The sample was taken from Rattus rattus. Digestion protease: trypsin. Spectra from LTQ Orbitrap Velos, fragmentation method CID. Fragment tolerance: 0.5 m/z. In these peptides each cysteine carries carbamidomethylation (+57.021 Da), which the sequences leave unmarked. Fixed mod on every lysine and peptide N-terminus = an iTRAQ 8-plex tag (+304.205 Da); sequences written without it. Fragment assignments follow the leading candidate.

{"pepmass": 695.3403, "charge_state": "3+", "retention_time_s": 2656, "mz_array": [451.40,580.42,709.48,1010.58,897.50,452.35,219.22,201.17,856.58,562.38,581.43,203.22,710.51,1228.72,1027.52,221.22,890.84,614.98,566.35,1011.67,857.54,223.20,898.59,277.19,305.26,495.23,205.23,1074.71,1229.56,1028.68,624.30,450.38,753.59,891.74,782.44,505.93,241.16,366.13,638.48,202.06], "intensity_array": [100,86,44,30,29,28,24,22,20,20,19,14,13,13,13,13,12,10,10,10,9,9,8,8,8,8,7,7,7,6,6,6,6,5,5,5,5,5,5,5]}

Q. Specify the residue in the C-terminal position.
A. Lysine (K)

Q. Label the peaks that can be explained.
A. 451.40 y1, 505.93 b6++, 562.38 y2-H2O, 566.35 b2, 580.42 y2, 581.43 y2 13C, 614.98 b7++, 709.48 y3, 710.51 y3 13C, 782.44 b4, 856.58 y4, 857.54 y4 13C, 897.50 b5, 898.59 b5 13C, 1010.58 b6, 1011.67 b6 13C, 1074.71 y5, 1228.72 b7, 1229.56 b7 13C

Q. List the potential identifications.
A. M[Oxidation]NESDIW[Dioxidation]FEEK - 90%